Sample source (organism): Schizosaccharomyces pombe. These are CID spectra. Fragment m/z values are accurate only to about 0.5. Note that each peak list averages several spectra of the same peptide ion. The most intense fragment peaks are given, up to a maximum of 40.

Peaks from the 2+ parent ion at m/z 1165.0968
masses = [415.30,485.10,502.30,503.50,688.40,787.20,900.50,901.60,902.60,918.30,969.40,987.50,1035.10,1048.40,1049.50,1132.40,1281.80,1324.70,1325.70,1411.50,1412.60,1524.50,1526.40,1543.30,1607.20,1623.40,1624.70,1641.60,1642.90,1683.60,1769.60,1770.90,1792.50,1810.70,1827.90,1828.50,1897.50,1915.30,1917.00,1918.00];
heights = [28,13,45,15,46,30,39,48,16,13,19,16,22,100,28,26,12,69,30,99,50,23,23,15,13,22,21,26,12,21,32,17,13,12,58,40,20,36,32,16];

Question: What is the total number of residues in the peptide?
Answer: Its length is 21 residues.

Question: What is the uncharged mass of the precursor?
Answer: (m/z − 1.00728) × 2 = 2328.179 Da.

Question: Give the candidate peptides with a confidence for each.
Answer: IEGIFSGTLSYIFNVWSPNGK (confident, 99%)

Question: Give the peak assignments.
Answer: 1048.40: y(9) | 1411.50: y(12) | 1324.70: y(11) | 1827.90: b(16) | 1412.60: y(12) iso1 | 901.60: y(8) | 688.40: y(6) | 502.30: y(5) | 900.50: b(9)-H2O | 1769.60: y(16) | 1917.00: y(17) | 787.20: y(7) or b(8)-H2O | 1325.70: y(11) iso1 | 415.30: y(4) | 1049.50: y(9) iso1 | 1524.50: y(13) or b(14)-H2O | 1035.10: y(19)-H2O^2+ | 1624.70: b(15)-NH3 | 1918.00: y(17) iso1 | 902.60: y(8) iso1 | 987.50: b(10)-H2O | 918.30: b(9) | 485.10: y(5)-NH3 | 1281.80: b(12)

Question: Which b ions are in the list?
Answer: b9, b12 and b16.

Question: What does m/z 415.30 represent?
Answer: The m/z 415.30 peak is y(4), meaning the last 4 residues (PNGK), charge 1+.

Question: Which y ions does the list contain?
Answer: y4, y5, y6, y8, y9, y11, y12, y16 and y17.

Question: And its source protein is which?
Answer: Homoserine dehydrogenase (hom6, O94671), residues 176 to 196.